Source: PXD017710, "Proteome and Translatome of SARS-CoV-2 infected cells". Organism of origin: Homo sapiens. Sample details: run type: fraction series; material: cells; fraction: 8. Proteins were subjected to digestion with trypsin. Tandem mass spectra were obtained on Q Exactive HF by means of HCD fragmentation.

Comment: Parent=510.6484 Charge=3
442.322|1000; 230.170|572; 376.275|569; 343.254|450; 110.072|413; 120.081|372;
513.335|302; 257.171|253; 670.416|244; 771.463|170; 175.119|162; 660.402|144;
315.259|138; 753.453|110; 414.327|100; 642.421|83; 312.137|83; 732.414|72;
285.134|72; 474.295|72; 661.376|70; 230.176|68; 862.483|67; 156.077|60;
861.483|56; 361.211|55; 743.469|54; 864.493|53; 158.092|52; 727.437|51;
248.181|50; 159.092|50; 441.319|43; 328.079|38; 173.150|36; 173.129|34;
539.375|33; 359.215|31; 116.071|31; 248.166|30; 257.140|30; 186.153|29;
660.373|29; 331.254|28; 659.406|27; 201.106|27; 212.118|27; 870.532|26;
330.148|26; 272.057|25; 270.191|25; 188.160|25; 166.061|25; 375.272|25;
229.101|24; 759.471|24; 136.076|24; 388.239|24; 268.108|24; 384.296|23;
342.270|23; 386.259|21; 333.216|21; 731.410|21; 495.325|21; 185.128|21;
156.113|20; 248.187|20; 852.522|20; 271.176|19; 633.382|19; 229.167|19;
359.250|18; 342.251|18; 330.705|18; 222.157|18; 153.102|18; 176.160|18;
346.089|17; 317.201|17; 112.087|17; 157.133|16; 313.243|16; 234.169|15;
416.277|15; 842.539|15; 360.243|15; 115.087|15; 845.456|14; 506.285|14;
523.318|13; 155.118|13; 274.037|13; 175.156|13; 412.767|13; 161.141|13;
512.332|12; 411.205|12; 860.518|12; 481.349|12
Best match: (+229.16)-LVPMTVFHK(+229.16) 99%
Modified residues: a TMT 6/10/11-plex tag on the N-terminus and a TMT 6/10/11-plex tag on K9 | Chemical formula: C67[13C]8H122N14[15N]2O15S | Calculated mass: 1528.9205 Da | Precursor error: +1.8 ppm | Bonds covered: 8 of 8 | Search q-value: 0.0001 | Taxon: Homo sapiens | Observed mass: 1528.923 Da | Order taken from the database: none
Assigned peaks: 110.07 (imm. H), 120.08 (imm. F), 201.11 (PM-CO internal), 229.10 (PM internal), 230.17 (intact tag), 257.14 (FH-CO internal), 257.17 (y(2)++), 285.13 (FH internal), 312.14 (PMT-H2O internal), 315.26 (a(1)), 330.15 (PMT internal), 330.71 (y(3)++), 343.25 (b(1)), 359.25 (y(1)-NH3), 376.28 (y(1)), 414.33 (a(2)), 442.32 (b(2)), 495.33 (y(2)-H2O), 513.34 (y(2)), 539.38 (b(3)), 642.42 (a(4)), 660.40 (y(3)), 670.42 (b(4)), 743.47 (a(5)), 753.45 (b(5)-H2O), 759.47 (y(4)), 771.46 (b(5)), 842.54 (a(6)), 852.52 (b(6)-H2O), 860.52 (y(5)), 870.53 (b(6))